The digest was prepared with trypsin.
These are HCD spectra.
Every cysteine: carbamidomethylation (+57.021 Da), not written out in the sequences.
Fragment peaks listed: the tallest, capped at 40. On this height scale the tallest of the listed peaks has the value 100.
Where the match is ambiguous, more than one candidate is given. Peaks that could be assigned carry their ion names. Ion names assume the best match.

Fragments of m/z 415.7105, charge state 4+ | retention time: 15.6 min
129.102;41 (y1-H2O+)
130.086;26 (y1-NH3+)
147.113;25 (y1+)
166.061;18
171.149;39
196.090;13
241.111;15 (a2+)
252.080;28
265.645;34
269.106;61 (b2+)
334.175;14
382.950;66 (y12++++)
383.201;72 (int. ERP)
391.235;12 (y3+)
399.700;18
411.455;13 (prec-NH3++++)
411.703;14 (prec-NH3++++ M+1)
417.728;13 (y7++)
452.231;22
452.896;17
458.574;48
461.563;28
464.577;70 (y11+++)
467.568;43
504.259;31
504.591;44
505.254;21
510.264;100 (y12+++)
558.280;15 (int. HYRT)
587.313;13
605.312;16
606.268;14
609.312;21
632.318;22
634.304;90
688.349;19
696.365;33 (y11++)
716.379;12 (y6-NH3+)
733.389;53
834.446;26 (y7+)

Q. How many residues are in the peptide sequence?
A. Residue count: 13.

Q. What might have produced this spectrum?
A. {"MHYRTHTGERPFK": "high"}